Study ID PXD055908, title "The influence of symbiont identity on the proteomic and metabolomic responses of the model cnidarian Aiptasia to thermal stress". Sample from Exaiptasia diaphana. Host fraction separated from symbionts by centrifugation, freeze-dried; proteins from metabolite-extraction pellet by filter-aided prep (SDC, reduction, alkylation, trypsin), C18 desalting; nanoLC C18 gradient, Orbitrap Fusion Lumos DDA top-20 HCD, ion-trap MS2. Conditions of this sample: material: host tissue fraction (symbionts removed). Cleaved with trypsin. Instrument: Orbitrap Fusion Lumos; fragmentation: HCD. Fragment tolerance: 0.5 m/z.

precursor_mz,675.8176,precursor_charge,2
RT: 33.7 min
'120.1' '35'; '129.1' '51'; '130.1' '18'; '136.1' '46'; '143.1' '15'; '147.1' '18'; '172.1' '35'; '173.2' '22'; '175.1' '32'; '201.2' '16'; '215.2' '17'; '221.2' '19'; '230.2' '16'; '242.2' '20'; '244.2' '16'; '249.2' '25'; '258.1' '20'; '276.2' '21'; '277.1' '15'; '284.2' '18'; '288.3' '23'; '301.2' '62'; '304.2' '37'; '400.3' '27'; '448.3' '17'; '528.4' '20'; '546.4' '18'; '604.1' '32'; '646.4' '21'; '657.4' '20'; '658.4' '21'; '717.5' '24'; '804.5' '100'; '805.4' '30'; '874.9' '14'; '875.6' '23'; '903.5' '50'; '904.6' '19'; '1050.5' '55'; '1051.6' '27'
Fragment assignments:
  175.1 y1+
  304.2 y2+
  646.4 y5+
  717.5 y6+
  804.5 y7+
  903.5 y8+
  1050.5 y9+
  172.1 b2+
  301.2 b3+
  448.3 b4+
  284.2 b3-NH3+
  120.1 imm. F
  805.4 y7+ M+1
  904.6 y8+ M+1
  1051.6 y9+ M+1
Top hit: NGEFVSAINDER (99%)
PTMs: none; Elemental formula: C56H87N17O22; Theoretical neutral mass: 1349.6212 Da; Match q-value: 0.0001; Protein's organism: Exaiptasia diaphana; Precursor neutral mass: 1349.621 Da; Order not shown by the fragments: N1-G2, I8-D10